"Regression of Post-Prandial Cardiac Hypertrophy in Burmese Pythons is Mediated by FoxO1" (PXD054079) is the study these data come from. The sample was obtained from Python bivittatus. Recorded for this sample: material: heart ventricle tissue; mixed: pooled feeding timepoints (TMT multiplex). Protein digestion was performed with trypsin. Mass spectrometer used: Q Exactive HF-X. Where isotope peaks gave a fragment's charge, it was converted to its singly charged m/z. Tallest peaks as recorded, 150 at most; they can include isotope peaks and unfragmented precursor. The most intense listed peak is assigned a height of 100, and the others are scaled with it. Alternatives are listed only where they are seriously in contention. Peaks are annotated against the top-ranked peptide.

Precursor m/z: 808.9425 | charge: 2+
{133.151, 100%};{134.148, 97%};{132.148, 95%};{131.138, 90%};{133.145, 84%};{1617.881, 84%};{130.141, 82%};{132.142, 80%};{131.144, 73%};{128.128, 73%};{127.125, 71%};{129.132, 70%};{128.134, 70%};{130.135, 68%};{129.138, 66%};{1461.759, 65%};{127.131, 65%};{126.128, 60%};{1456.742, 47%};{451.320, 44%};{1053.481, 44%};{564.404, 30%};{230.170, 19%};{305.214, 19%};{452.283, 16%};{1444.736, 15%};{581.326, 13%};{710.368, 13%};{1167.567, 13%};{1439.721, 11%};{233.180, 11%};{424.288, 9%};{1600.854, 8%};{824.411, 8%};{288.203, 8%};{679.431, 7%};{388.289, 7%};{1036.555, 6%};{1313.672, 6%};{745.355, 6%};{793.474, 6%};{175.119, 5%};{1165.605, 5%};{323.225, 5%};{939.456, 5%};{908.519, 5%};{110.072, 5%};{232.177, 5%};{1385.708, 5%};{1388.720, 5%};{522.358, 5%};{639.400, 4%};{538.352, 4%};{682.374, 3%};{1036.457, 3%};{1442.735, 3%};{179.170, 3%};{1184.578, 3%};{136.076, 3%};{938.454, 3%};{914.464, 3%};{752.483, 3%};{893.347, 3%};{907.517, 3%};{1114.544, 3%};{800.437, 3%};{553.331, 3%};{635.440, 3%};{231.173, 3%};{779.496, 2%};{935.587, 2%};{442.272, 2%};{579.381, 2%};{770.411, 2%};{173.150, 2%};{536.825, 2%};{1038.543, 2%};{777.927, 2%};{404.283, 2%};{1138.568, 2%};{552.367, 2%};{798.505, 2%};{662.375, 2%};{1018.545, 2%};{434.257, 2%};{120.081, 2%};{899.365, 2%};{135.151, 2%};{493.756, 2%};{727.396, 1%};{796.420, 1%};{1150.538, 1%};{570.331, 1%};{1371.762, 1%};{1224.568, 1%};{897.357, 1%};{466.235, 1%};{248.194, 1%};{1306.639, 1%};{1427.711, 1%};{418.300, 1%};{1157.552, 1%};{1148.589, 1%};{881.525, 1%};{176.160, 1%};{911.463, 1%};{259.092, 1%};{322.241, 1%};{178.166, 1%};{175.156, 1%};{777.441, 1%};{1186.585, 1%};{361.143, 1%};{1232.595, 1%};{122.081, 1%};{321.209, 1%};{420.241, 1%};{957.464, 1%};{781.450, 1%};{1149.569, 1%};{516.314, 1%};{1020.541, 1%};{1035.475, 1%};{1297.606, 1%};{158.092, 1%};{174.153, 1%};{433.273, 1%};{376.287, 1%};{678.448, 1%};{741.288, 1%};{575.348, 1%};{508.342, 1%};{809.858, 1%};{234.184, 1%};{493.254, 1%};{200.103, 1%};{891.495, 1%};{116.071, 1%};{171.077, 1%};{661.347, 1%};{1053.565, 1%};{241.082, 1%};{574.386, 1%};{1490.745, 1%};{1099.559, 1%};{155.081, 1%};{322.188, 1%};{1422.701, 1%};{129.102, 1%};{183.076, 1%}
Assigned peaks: 451.32 (y1 +K(+304.21)) | 564.40 (y2 +I) | 679.43 (y3 +D) | 793.47 (y4 +N) | 907.52 (y5 +N) | 1036.56 (y6 +E) | 1165.61 (y7 +E) | 452.28 (b1 +(+304.21)-F) | 581.33 (b2 +E) | 710.37 (b3 +E) | 824.41 (b4 +N) | 938.45 (b5 +N) | 1053.48 (b6 +D) | 1018.55 (y6-H2O) | 1035.48 (b6-H2O) | 1036.46 (b6-NH3) | 424.29 (a1) | 553.33 (a2) | 682.37 (a3) | 796.42 (a4) | 800.44 (precursor-NH3 2+) | 120.08 (imm. F) | 305.21 (cleaved tag) | 126.13 (tag reporter) | 127.13 (tag reporter) | 127.13 (tag reporter) | 128.13 (tag reporter) | 128.13 (tag reporter) | 129.13 (tag reporter) | 129.14 (tag reporter) | 130.14 (tag reporter) | 130.14 (tag reporter) | 131.14 (tag reporter) | 131.14 (tag reporter) | 132.14 (tag reporter) | 132.15 (tag reporter) | 133.15 (tag reporter) | 133.15 (tag reporter) | 134.15 (tag reporter) | 135.15 (tag reporter)
Sequence: (+304.21)-FEENNDIK(+304.21) - 99%
Modifications: a TMTpro tag on the N-terminus and a TMTpro tag on K8; Chemical formula: C59[13C]14H115N13[15N]4O23; Calculated mass: 1615.8703 Da; Mass error: +0.1 ppm; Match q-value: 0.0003; Source protein: Transmembrane 9 superfamily member (LOC103062787, A0A9F2Q4J5); Location: 225-232